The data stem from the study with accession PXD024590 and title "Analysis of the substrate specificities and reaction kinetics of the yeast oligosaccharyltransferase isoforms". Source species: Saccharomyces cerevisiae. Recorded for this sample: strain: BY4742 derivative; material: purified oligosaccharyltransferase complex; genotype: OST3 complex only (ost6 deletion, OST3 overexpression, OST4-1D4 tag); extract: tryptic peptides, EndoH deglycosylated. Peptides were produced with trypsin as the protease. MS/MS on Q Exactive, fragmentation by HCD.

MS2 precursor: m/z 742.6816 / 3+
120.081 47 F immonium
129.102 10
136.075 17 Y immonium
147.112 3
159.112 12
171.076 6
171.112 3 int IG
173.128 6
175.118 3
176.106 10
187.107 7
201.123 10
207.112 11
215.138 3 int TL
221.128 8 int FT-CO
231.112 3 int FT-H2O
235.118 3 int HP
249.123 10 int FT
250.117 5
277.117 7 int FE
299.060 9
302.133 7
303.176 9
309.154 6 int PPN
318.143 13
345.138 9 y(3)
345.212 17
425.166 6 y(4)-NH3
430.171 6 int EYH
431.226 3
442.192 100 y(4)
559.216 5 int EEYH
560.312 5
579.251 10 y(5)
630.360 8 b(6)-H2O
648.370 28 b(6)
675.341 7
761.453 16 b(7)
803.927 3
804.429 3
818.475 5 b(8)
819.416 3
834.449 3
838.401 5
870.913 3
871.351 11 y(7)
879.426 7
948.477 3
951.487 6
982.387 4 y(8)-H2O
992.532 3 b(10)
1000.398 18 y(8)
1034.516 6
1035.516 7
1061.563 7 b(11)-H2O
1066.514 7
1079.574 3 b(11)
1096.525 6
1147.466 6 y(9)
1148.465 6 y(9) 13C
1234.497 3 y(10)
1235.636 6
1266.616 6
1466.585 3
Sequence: KASFTLIGSSSFEEYHPPND (prob. 0.99)
Modified residues: none | Chemical formula: C100H144N24O34 | Explained intensity: 61% | Bond coverage: 10 of 19 | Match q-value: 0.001 | Taxon: Saccharomyces cerevisiae | Precursor neutral mass: 2225.023 Da | Cleavage: one end was not made by the enzyme